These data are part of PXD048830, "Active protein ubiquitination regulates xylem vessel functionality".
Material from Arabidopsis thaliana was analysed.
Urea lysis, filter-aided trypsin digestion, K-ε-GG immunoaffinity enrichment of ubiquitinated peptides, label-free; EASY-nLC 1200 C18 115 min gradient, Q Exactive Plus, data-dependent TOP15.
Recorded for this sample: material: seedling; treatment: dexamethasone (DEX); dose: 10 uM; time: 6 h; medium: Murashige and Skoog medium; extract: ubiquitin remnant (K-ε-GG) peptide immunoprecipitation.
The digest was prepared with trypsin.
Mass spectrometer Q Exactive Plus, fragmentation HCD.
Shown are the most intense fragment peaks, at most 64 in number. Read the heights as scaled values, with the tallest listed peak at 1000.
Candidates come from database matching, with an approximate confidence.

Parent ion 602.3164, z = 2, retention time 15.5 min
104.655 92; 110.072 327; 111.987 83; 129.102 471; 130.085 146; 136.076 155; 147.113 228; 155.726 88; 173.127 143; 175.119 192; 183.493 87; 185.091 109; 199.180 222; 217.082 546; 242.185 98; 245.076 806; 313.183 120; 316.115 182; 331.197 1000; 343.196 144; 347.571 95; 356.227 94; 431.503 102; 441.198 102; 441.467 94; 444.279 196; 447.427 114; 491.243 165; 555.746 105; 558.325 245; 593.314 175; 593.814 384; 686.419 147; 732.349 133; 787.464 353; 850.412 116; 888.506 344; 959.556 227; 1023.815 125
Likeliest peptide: DEATTK(gg)IPSK 0.99
Monoisotopic mass: 1202.6143 Da | Precursor mass error: +3.3 ppm | Matched intensity: 63% | Precursor neutral mass: 1202.618 Da | Order not shown by the fragments: D1-E2, P8-S9
Assignments: y1 147.113 | y3 331.197 | y4 444.279 | y5 686.419 | y6 787.464 | y7 888.506 | y8 959.556 | b2 245.076 | b3 316.115 | y1-H2O 129.102 | y1-NH3 130.085 | y3-H2O 313.183 | a2 217.082 | precursor-H2O^2+ 593.314 | internal PS 185.091 | internal K(gg)I 356.227 | internal TTK(gg)I 558.325